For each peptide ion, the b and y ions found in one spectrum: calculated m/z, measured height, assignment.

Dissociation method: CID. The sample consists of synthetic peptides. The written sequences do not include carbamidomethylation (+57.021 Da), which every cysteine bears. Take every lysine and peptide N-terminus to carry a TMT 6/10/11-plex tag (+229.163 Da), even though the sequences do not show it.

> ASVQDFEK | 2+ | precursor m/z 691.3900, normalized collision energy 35
- 301.207; 100 (b1)
- 376.276; 250 (y1)
- 388.239; 140 (b2)
- 487.308; 170 (b3)
- 505.318; 90 (y2)
- 615.366; 150 (b4)
- 652.387; 999 (y3)
- 730.393; 989 (b5)
- 767.414; 160 (y4)
- 877.462; 140 (b6)
- 895.472; 220 (y5)
- 994.541; 130 (y6)
- 1006.504; 250 (b7)
- 1081.573; 270 (y7)

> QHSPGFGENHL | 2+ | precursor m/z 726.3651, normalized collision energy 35
- 269.161; 90 (y2)
- 358.229; 170 (b1)
- 358.672; 10 (y6^2+)
- 383.204; 80 (y3)
- 442.235; 20 (b6^2+)
- 470.746; 10 (b7^2+)
- 495.288; 250 (b2)
- 512.246; 30 (y4)
- 535.267; 60 (b8^2+)
- 547.754; 10 (y10^2+)
- 569.268; 150 (y5)
- 582.320; 579 (b3)
- 592.288; 330 (b9^2+)
- 660.818; 999 (b10^2+)
- 679.372; 40 (b4)
- 716.336; 130 (y6)
- 736.394; 60 (b5)
- 773.358; 80 (y7)
- 870.410; 500 (y8)
- 883.462; 200 (b6)
- 940.484; 100 (b7)
- 957.442; 150 (y9)
- 1069.526; 280 (b8)
- 1094.501; 100 (y10)
- 1183.569; 350 (b9)

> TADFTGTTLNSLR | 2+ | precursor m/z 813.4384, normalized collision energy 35
- 288.203; 10 (y2)
- 331.218; 90 (b1)
- 375.235; 20 (y3)
- 402.255; 90 (b2)
- 402.732; 20 (y7^2+)
- 489.278; 30 (y4)
- 517.282; 889 (b3)
- 602.362; 50 (y5)
- 664.350; 120 (b4)
- 703.410; 60 (y6)
- 765.398; 120 (b5)
- 822.419; 60 (b6)
- 861.479; 140 (y8)
- 923.467; 80 (b7)
- 962.527; 170 (y9)
- 1024.515; 80 (b8)
- 1109.595; 999 (y10)
- 1137.599; 60 (b9)
- 1224.622; 130 (y11)
- 1251.642; 60 (b10)
- 1295.659; 150 (y12)
- 1338.674; 40 (b11)
- 1451.758; 70 (b12)

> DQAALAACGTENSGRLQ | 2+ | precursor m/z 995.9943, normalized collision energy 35
- 345.197; 430 (b1)
- 416.262; 10 (y3)
- 473.283; 400 (y4)
- 544.293; 490 (b3)
- 560.315; 70 (y5)
- 561.254; 40 (y10^2+)
- 615.330; 999 (b4)
- 674.358; 360 (y6)
- 728.414; 869 (b5)
- 759.870; 20 (y15^2+)
- 799.451; 789 (b6)
- 803.401; 120 (y7)
- 823.899; 100 (y16^2+)
- 866.418; 729 (b15^2+)
- 870.488; 549 (b7)
- 904.448; 80 (y8)
- 922.960; 799 (b16^2+)
- 961.470; 340 (y9)
- 1030.519; 240 (b8)
- 1087.540; 110 (b9)
- 1121.500; 509 (y10)
- 1188.588; 120 (b10)
- 1192.537; 839 (y11)
- 1263.575; 989 (y12)
- 1317.631; 300 (b11)
- 1376.659; 500 (y13)
- 1431.674; 100 (b12)
- 1447.696; 390 (y14)
- 1518.733; 230 (y15)
- 1575.727; 40 (b14)
- 1646.792; 380 (y16)

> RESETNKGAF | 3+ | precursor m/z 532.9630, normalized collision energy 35
- 166.086; 333 (y1)
- 193.639; 67 (b1^2+)
- 237.123; 133 (y2)
- 258.161; 333 (b2^2+)
- 301.677; 333 (b3^2+)
- 366.198; 999 (b4^2+)
- 386.271; 133 (b1)
- 416.722; 333 (b5^2+)
- 433.750; 133 (y6^2+)
- 473.743; 866 (b6^2+)
- 498.272; 200 (y7^2+)
- 515.314; 266 (b2)
- 602.346; 200 (b3)
- 651.403; 666 (y4)
- 652.372; 866 (b7^2+)
- 680.883; 666 (b8^2+)
- 716.401; 932 (b9^2+)
- 731.389; 133 (b4)
- 765.446; 466 (y5)
- 866.493; 599 (y6)
- 946.479; 67 (b6)
- 1082.568; 133 (y8)